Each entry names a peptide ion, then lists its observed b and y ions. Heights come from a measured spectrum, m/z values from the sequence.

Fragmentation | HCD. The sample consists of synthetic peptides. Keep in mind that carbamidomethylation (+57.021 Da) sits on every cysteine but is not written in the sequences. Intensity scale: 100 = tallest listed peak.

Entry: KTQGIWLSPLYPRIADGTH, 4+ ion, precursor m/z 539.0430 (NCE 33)
156.077/100 y1
230.150/2 b2
257.124/5 y2
314.146/18 y3
357.700/10 b6++
358.208/6 b3
413.888/48 y11+++
415.230/8 b4
429.173/4 y4
433.728/20 y8++
442.898/4 y12+++
457.758/5 b8++
500.210/2 y5
515.259/37 y9++
528.314/37 b5
571.801/27 y10++
580.314/2 y15+++
613.294/1 y6
620.328/93 y11++
663.844/44 y12++
714.393/41 b6
720.386/6 y13++
827.477/13 b7
866.448/19 y8
914.509/3 b8
1029.511/7 y9
1142.595/3 y10

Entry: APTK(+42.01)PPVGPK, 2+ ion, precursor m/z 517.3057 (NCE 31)
169.097/9 b2
244.166/4 y2
270.145/4 b3
297.684/2 y6++
301.187/8 y3
382.737/4 y7++
433.261/5 y8++
440.250/9 b4
481.787/78 y9++
497.308/5 y5
594.361/100 y6
733.424/1 b7
764.466/17 y7
790.446/2 b8
865.514/28 y8
962.567/3 y9

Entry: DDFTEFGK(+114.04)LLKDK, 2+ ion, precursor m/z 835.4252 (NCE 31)
147.113/16 y1
231.061/24 b2
262.140/53 y2
378.130/35 b3
390.235/47 y3
479.177/29 b4
503.319/36 y4
531.819/12 y8++
596.340/17 y9++
608.220/18 b5
616.403/29 y5
646.864/47 y10++
720.398/76 y11++
755.288/9 b6
762.372/6 b12++
777.912/22 y12++
812.310/3 b7
858.541/18 y6
915.562/87 y7
1054.448/8 b8
1062.631/100 y8
1167.532/8 b9
1191.673/57 y9
1280.616/9 b10
1292.721/39 y10
1408.711/3 b11
1439.789/3 y11
1523.738/8 b12

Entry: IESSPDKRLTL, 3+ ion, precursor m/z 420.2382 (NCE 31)
132.102/4 y1
233.150/6 y2
243.134/12 b2
315.719/9 y5++
373.232/2 y6++
421.758/100 y7++
465.274/40 y8++
502.335/11 y4
508.790/44 y9++
564.306/73 b10++
573.312/70 y10++
630.430/42 y5
745.457/19 y6
842.509/49 y7
929.541/9 y8
1016.573/2 y9